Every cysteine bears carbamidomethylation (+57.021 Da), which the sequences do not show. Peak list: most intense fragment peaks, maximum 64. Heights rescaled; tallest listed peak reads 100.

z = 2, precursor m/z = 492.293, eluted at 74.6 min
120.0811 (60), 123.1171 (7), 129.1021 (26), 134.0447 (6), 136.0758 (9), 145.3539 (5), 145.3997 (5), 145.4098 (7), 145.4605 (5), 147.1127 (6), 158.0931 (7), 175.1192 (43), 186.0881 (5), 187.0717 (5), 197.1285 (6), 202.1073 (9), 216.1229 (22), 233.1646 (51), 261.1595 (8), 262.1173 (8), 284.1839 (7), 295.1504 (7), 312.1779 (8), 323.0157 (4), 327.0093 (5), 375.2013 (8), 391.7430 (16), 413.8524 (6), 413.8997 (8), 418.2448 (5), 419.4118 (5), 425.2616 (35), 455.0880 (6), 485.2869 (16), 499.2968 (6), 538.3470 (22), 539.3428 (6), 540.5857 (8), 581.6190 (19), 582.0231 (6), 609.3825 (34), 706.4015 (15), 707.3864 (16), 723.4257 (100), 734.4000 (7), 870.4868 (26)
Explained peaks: 175.1192 = y1+, 312.1779 = y2+, 425.2616 = y3+, 538.3470 = y4+, 609.3825 = y5+, 723.4257 = y6+, 870.4868 = y7+, 261.1595 = b2+, 375.2013 = b3+, 158.0931 = y1-NH3+, 295.1504 = y2-NH3+, 706.4015 = y6-NH3+, 233.1646 = a2+, 186.0881 = internal NA, 262.1173 = internal FN, 120.0811 = imm. F
Likeliest peptide: LFNAIIHR
Probability correct: 99%
Elemental formula: C46H74N14O10; Matched intensity: 62%; Cleavages seen: 7 of 7; Protein: Plectin (PLEC, Q15149); Protein positions: 329-336; Residues whose order the peaks leave open: none

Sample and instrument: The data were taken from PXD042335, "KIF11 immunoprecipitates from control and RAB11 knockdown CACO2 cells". Origin (species): Homo sapiens. Protein cleavage by trypsin. Which instrument and fragmentation? Q Exactive HF and HCD.